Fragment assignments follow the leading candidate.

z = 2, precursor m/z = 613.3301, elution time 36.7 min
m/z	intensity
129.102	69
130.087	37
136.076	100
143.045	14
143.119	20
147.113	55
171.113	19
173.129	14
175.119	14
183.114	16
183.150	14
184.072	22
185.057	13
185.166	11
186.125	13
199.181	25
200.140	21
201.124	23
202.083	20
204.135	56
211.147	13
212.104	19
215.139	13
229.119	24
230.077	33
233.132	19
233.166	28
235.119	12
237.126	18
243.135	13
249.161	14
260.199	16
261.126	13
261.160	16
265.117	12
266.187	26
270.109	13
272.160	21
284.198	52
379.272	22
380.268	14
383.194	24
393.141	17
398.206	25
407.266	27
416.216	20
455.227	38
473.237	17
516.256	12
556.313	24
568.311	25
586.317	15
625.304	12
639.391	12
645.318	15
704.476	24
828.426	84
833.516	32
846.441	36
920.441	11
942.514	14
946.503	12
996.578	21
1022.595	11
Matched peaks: 147.113: y(1)+ +K, 260.199: y(2)+ +I, 407.266: y(3)+ +F, 704.476: y(6)+ +LAI, 833.516: y(7)+ +E, 996.578: y(8)+ +Y, 556.313: y(9)++ +D, 230.077: b(2)+ +ND, 393.141: b(3)+ +Y, 129.102: y(1)-H2O+, 130.087: y(1)-NH3+, 202.083: a(2)+, 136.076: imm(Y)
Proposed sequence: NDYELAIFIK
Confidence in the match: 0.99
PTMs: none | Chemical formula: C58H88N12O17 | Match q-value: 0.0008

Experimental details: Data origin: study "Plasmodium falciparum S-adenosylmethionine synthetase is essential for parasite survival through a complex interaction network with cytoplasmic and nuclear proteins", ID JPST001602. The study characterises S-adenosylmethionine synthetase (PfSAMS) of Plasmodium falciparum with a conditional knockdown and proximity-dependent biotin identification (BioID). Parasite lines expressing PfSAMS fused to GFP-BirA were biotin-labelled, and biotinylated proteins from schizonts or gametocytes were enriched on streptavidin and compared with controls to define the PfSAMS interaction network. Sample details: organism: Plasmodium falciparum; strain: NF54; extract: streptavidin pull-down of biotinylated proteins; method: nanoLC-MS/MS Orbitrap Exploris 480 DDA positive mode. Peptides were produced with trypsin as the protease. The spectra were recorded with HCD fragmentation.